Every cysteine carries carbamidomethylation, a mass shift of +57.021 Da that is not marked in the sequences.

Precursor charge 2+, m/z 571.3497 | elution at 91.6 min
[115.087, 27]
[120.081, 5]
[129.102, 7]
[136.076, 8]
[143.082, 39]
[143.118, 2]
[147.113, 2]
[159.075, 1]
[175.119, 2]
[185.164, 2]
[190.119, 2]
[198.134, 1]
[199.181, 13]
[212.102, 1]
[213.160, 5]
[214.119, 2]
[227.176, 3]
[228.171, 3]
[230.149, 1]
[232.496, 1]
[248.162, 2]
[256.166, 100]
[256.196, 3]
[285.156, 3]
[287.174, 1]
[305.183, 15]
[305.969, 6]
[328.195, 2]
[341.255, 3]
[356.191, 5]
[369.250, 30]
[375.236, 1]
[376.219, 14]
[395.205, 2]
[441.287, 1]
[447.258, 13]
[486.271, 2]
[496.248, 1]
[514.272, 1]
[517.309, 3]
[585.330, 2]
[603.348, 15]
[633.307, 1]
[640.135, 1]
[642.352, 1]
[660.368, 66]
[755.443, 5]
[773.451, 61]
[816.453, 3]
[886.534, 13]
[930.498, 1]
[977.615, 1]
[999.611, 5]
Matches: {"(carb)-VLIIGGVAAGTK": "good, 90%"}
Molecular formula: C51H92N14O15
Calculated mass: 1140.6867 Da
Precursor mass error: -1.6 ppm
Backbone bonds with an ion: 10 of 11
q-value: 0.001
Observed mass: 1140.685 Da
Order not shown by the fragments: G6-V7
Peak annotations:
115.087	a1
129.102	y1-H2O
143.082	b1
147.113	y1
159.075	internal-GT
199.181	internal-LI-CO
214.119	internal-GGV
227.176	internal-LI
228.171	a2
230.149	y2-H2O
248.162	y2
256.166	b2
285.156	internal-GGVA
287.174	y3-H2O
305.183	y3
341.255	a3
369.250	b3
376.219	y4
447.258	y5
585.330	y7-H2O
603.348	y7
642.352	y8-H2O
660.368	y8
755.443	y9-H2O
773.451	y9
886.534	y10
999.611	y11

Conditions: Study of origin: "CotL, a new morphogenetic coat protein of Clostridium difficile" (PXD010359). The biological material was derived from Clostridioides difficile 630. Sample conditions: strain: 630; material: spores; extract: total spore proteins, urea 8 M. Proteolysis was carried out with trypsin. Data were collected with HCD fragmentation on Q Exactive HF.